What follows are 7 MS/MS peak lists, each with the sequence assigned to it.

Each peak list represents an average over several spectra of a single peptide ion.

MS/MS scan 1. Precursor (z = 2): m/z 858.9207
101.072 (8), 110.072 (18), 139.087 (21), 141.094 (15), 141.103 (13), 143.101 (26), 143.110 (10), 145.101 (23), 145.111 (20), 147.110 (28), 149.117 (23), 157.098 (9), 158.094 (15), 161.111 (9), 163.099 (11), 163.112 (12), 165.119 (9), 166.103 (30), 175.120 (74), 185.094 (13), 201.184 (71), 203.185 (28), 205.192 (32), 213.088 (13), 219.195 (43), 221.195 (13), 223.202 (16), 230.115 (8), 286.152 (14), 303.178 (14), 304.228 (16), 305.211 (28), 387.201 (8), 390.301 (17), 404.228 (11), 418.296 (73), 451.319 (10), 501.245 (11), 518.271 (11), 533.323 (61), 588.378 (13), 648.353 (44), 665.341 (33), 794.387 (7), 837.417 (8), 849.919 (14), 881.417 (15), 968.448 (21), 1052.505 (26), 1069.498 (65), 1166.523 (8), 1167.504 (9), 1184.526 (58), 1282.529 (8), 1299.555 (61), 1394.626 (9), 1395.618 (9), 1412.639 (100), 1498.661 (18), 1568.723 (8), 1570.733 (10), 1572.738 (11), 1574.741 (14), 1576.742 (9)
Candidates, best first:
* [iTRAQ8plex]-LDDTSSEFNTQR, very high, 99%
Molecular formula: C64[13C]7H113N20[15N]O28
Identified fragments:
101.072 8 immonium Q
110.072 18 unassigned
139.087 21 unassigned
141.094 15 unassigned
141.103 13 unassigned
143.101 26 unassigned
143.110 10 unassigned
145.101 23 unassigned
145.111 20 unassigned
147.110 28 unassigned
149.117 23 unassigned
157.098 9 unassigned
158.094 15 y1-NH3
161.111 9 unassigned
163.099 11 unassigned
163.112 12 unassigned
165.119 9 unassigned
166.103 30 unassigned
175.120 74 y1
185.094 13 unassigned
201.184 71 unassigned
203.185 28 unassigned
205.192 32 unassigned
213.088 13 unassigned
219.195 43 unassigned
221.195 13 unassigned
223.202 16 unassigned
230.115 8 internal TQ
286.152 14 y2-NH3
303.178 14 y2
304.228 16 unassigned
305.211 28 whole tag
387.201 8 y3-NH3
390.301 17 a1
404.228 11 y3
418.296 73 b1
451.319 10 unassigned
501.245 11 y4-NH3
518.271 11 y4
533.323 61 b2
588.378 13 unassigned
648.353 44 b3
665.341 33 y5
794.387 7 y6
837.417 8 unassigned
849.919 14 prec-H2O++
881.417 15 y7
968.448 21 y8
1052.505 26 b7
1069.498 65 y9
1166.523 8 y10-H2O
1167.504 9 y10-NH3
1184.526 58 y10
1282.529 8 y11-NH3
1299.555 61 y11
1394.626 9 unassigned
1395.618 9 unassigned
1412.639 100 unassigned
1498.661 18 unassigned
1568.723 8 unassigned
1570.733 10 unassigned
1572.738 11 unassigned
1574.741 14 unassigned
1576.742 9 unassigned

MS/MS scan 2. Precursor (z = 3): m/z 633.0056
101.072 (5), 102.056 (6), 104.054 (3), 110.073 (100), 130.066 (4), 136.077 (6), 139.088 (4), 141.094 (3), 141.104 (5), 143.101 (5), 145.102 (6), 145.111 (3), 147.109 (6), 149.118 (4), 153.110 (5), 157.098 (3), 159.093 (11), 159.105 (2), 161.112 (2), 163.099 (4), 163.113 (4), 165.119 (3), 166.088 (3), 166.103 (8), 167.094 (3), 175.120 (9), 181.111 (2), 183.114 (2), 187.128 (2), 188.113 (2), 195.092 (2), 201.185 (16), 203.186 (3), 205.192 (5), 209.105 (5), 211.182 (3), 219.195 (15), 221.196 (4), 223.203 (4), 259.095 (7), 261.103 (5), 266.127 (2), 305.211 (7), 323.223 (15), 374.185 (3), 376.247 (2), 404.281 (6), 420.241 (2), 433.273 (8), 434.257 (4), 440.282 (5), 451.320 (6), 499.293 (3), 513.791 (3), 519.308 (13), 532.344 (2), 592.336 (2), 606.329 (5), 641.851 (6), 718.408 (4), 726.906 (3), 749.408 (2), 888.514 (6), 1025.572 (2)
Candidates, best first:
* [iTRAQ8plex]-QVGELGHWAIGAHAF, very high, 99%
Molecular formula: C81[13C]7H129N24[15N]O22
Identified fragments:
101.072 5 immonium Q
102.056 6 immonium E
104.054 3 unassigned
110.073 100 immonium H
130.066 4 unassigned
136.077 6 unassigned
139.088 4 unassigned
141.094 3 unassigned
141.104 5 unassigned
143.101 5 unassigned
145.102 6 unassigned
145.111 3 unassigned
147.109 6 unassigned
149.118 4 unassigned
153.110 5 unassigned
157.098 3 unassigned
159.093 11 immonium W
159.105 2 unassigned
161.112 2 unassigned
163.099 4 unassigned
163.113 4 unassigned
165.119 3 unassigned
166.088 3 y1
166.103 8 unassigned
167.094 3 unassigned
175.120 9 unassigned
181.111 2 unassigned
183.114 2 unassigned
187.128 2 unassigned
188.113 2 unassigned
195.092 2 unassigned
201.185 16 unassigned
203.186 3 unassigned
205.192 5 unassigned
209.105 5 unassigned
211.182 3 unassigned
219.195 15 unassigned
221.196 4 unassigned
223.203 4 unassigned
259.095 7 unassigned
261.103 5 unassigned
266.127 2 internal GAH
305.211 7 whole tag
323.223 15 unassigned
374.185 3 y3
376.247 2 unassigned
404.281 6 unassigned
420.241 2 unassigned
433.273 8 b1
434.257 4 unassigned
440.282 5 unassigned
451.320 6 unassigned
499.293 3 unassigned
513.791 3 unassigned
519.308 13 unassigned
532.344 2 b2
592.336 2 unassigned
606.329 5 b8++
641.851 6 b9++
718.408 4 b4
726.906 3 b11++
749.408 2 unassigned
888.514 6 b6
1025.572 2 b7

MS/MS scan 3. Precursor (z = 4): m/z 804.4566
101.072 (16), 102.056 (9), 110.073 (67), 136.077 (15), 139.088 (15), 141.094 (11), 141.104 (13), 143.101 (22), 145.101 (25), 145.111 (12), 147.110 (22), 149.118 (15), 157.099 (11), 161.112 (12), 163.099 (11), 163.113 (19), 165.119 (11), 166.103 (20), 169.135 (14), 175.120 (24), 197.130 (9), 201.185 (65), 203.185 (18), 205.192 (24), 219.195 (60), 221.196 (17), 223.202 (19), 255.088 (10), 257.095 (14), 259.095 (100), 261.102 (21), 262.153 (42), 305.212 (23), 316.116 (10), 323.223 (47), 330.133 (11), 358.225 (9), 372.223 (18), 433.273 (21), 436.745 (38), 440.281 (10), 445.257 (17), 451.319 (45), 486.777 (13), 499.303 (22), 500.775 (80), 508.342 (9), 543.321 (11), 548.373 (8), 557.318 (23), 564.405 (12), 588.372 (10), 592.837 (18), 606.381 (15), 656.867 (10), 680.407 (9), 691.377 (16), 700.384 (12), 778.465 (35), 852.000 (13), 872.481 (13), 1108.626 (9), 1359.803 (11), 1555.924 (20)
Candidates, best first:
* [iTRAQ8plex]-TLSHEQIAQSLFPVGELEK[iTRAQ8plex]PQVR, very high, 99%
Molecular formula: C130[13C]14H236N38[15N]2O42
Identified fragments:
101.072 16 immonium Q
102.056 9 immonium E
110.073 67 immonium H
136.077 15 unassigned
139.088 15 unassigned
141.094 11 unassigned
141.104 13 unassigned
143.101 22 unassigned
145.101 25 unassigned
145.111 12 unassigned
147.110 22 unassigned
149.118 15 unassigned
157.099 11 unassigned
161.112 12 unassigned
163.099 11 unassigned
163.113 19 unassigned
165.119 11 unassigned
166.103 20 unassigned
169.135 14 unassigned
175.120 24 y1
197.130 9 unassigned
201.185 65 unassigned
203.185 18 unassigned
205.192 24 unassigned
219.195 60 unassigned
221.196 17 unassigned
223.202 19 unassigned
255.088 10 unassigned
257.095 14 unassigned
259.095 100 unassigned
261.102 21 unassigned
262.153 42 unassigned
305.212 23 whole tag
316.116 10 unassigned
323.223 47 unassigned
330.133 11 unassigned
358.225 9 unassigned
372.223 18 b4++
433.273 21 unassigned
436.745 38 b5++
440.281 10 unassigned
445.257 17 unassigned
451.319 45 unassigned
486.777 13 unassigned
499.303 22 y4
500.775 80 b6++
508.342 9 unassigned
543.321 11 unassigned
548.373 8 unassigned
557.318 23 b7++
564.405 12 unassigned
588.372 10 b3-H2O
592.837 18 b8++
606.381 15 b3
656.867 10 b9++
680.407 9 y9++
691.377 16 b10-H2O++
700.384 12 b10++
778.465 35 y11++
852.000 13 y12++
872.481 13 b5
1108.626 9 unassigned
1359.803 11 y9
1555.924 20 y11

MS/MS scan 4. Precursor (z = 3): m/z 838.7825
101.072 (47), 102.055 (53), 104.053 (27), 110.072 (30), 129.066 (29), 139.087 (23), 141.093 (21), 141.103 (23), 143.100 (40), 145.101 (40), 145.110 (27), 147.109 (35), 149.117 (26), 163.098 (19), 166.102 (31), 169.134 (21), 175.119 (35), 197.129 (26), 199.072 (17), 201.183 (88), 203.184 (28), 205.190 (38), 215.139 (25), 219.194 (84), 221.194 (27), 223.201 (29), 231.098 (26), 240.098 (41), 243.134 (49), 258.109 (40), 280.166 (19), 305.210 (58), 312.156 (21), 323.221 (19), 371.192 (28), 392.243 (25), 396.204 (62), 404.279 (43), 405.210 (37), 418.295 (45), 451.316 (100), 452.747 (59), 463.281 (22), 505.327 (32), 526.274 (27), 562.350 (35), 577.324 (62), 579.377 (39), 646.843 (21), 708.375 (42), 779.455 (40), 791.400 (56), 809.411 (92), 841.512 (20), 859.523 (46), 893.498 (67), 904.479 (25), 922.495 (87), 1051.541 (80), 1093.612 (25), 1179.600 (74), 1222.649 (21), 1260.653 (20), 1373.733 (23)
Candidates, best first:
* [iTRAQ8plex]-SANMTLEQLESLNAEQK[iTRAQ8plex], very high, 99%
Molecular formula: C92[13C]14H180N28[15N]2O37S
Identified fragments:
101.072 47 immonium Q
102.055 53 immonium E
104.053 27 immonium M
110.072 30 unassigned
129.066 29 unassigned
139.087 23 unassigned
141.093 21 unassigned
141.103 23 unassigned
143.100 40 unassigned
145.101 40 unassigned
145.110 27 unassigned
147.109 35 unassigned
149.117 26 unassigned
163.098 19 unassigned
166.102 31 unassigned
169.134 21 unassigned
175.119 35 unassigned
197.129 26 unassigned
199.072 17 unassigned
201.183 88 unassigned
203.184 28 unassigned
205.190 38 unassigned
215.139 25 unassigned
219.194 84 unassigned
221.194 27 unassigned
223.201 29 unassigned
231.098 26 unassigned
240.098 41 unassigned
243.134 49 unassigned
258.109 40 unassigned
280.166 19 unassigned
305.210 58 whole tag
312.156 21 unassigned
323.221 19 unassigned
371.192 28 internal LEQ
392.243 25 b1
396.204 62 unassigned
404.279 43 unassigned
405.210 37 unassigned
418.295 45 unassigned
451.316 100 y1
452.747 59 unassigned
463.281 22 b2
505.327 32 unassigned
526.274 27 unassigned
562.350 35 y2-NH3
577.324 62 b3
579.377 39 y2
646.843 21 unassigned
708.375 42 y16+++
779.455 40 y4
791.400 56 b5-H2O
809.411 92 b5
841.512 20 unassigned
859.523 46 unassigned
893.498 67 y5
904.479 25 b6-H2O
922.495 87 b6
1051.541 80 b7
1093.612 25 y7
1179.600 74 b8
1222.649 21 y8
1260.653 20 unassigned
1373.733 23 unassigned

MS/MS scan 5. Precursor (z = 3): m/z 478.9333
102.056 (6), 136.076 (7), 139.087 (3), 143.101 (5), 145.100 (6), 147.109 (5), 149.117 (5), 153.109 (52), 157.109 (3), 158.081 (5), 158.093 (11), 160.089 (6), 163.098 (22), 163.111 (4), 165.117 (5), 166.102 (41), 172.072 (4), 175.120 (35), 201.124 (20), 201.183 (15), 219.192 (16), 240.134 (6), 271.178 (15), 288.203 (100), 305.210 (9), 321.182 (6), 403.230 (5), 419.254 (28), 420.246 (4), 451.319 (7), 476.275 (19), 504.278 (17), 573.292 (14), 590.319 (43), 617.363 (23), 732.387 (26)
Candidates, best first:
* [iTRAQ8plex]-NGNIDLTDLR, very high, 99%
Molecular formula: C53[13C]7H103N18[15N]O21
Identified fragments:
102.056 6 unassigned
136.076 7 unassigned
139.087 3 unassigned
143.101 5 unassigned
145.100 6 unassigned
147.109 5 unassigned
149.117 5 unassigned
153.109 52 unassigned
157.109 3 y1-H2O
158.081 5 unassigned
158.093 11 y1-NH3
160.089 6 unassigned
163.098 22 unassigned
163.111 4 unassigned
165.117 5 unassigned
166.102 41 unassigned
172.072 4 internal GN
175.120 35 y1
201.124 20 unassigned
201.183 15 unassigned
219.192 16 unassigned
240.134 6 unassigned
271.178 15 y2-NH3
288.203 100 y2
305.210 9 whole tag
321.182 6 unassigned
403.230 5 y3
419.254 28 b1
420.246 4 unassigned
451.319 7 unassigned
476.275 19 b2
504.278 17 y4
573.292 14 b3-NH3
590.319 43 b3
617.363 23 y5
732.387 26 y6

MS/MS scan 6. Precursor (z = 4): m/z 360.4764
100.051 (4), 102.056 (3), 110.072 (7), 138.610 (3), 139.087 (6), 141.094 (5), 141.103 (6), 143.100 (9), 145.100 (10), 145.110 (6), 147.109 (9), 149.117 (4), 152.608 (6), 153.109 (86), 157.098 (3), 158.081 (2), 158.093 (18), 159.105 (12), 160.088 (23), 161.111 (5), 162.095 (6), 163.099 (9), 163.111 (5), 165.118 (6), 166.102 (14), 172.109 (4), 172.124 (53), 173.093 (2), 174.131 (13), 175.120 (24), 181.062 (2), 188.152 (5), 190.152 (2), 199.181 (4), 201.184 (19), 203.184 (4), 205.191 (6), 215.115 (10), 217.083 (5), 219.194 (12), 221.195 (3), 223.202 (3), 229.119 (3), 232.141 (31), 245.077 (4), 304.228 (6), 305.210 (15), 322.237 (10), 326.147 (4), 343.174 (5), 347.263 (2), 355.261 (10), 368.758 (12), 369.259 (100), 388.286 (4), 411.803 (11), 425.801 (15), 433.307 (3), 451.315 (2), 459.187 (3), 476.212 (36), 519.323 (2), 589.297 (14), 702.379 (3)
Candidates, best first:
* [iTRAQ8plex]-K[iTRAQ8plex]LLDEGR, very high, 99%
Molecular formula: C49[13C]14H111N17[15N]2O18
Identified fragments:
100.051 4 unassigned
102.056 3 immonium E
110.072 7 unassigned
138.610 3 unassigned
139.087 6 unassigned
141.094 5 unassigned
141.103 6 unassigned
143.100 9 unassigned
145.100 10 unassigned
145.110 6 unassigned
147.109 9 unassigned
149.117 4 unassigned
152.608 6 unassigned
153.109 86 unassigned
157.098 3 unassigned
158.081 2 unassigned
158.093 18 y1-NH3
159.105 12 unassigned
160.088 23 unassigned
161.111 5 unassigned
162.095 6 unassigned
163.099 9 unassigned
163.111 5 unassigned
165.118 6 unassigned
166.102 14 unassigned
172.109 4 unassigned
172.124 53 unassigned
173.093 2 unassigned
174.131 13 unassigned
175.120 24 y1
181.062 2 unassigned
188.152 5 unassigned
190.152 2 unassigned
199.181 4 unassigned
201.184 19 unassigned
203.184 4 unassigned
205.191 6 unassigned
215.115 10 y2-NH3
217.083 5 unassigned
219.194 12 unassigned
221.195 3 unassigned
223.202 3 unassigned
229.119 3 unassigned
232.141 31 y2
245.077 4 unassigned
304.228 6 unassigned
305.210 15 whole tag
322.237 10 unassigned
326.147 4 unassigned
343.174 5 y3-H2O
347.263 2 unassigned
355.261 10 unassigned
368.758 12 unassigned
369.259 100 b1++
388.286 4 unassigned
411.803 11 unassigned
425.801 15 b2++
433.307 3 unassigned
451.315 2 unassigned
459.187 3 y4-NH3
476.212 36 y4
519.323 2 unassigned
589.297 14 y5
702.379 3 y6

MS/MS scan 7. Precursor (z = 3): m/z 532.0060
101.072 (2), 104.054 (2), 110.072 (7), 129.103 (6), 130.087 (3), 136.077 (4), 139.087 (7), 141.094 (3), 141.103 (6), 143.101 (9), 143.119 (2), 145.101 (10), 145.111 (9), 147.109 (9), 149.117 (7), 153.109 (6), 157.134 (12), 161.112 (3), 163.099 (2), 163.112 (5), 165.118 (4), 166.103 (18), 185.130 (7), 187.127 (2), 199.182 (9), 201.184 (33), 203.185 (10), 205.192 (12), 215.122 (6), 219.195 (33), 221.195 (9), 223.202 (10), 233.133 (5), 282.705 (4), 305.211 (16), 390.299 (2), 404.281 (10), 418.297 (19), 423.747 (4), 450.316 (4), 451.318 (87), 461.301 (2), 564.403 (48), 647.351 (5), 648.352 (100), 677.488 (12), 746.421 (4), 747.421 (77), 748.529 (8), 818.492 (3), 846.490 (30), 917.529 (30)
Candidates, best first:
* [iTRAQ8plex]-LDDVVALIK[iTRAQ8plex], very high, 99%
Molecular formula: C59[13C]14H128N16[15N]2O20
Identified fragments:
101.072 2 unassigned
104.054 2 unassigned
110.072 7 unassigned
129.103 6 unassigned
130.087 3 unassigned
136.077 4 unassigned
139.087 7 unassigned
141.094 3 unassigned
141.103 6 unassigned
143.101 9 unassigned
143.119 2 unassigned
145.101 10 unassigned
145.111 9 unassigned
147.109 9 unassigned
149.117 7 unassigned
153.109 6 unassigned
157.134 12 internal AL-CO
161.112 3 unassigned
163.099 2 unassigned
163.112 5 unassigned
165.118 4 unassigned
166.103 18 unassigned
185.130 7 internal AL
187.127 2 unassigned
199.182 9 unassigned
201.184 33 unassigned
203.185 10 unassigned
205.192 12 unassigned
215.122 6 unassigned
219.195 33 unassigned
221.195 9 unassigned
223.202 10 unassigned
233.133 5 unassigned
282.705 4 y2++
305.211 16 whole tag
390.299 2 a1
404.281 10 unassigned
418.297 19 b1
423.747 4 unassigned
450.316 4 unassigned
451.318 87 y1
461.301 2 unassigned
564.403 48 y2
647.351 5 unassigned
648.352 100 b3
677.488 12 y3
746.421 4 unassigned
747.421 77 b4
748.529 8 y4
818.492 3 a5
846.490 30 b5
917.529 30 b6

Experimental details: The sample material stems from Escherichia coli. Fragmentation used: HCD.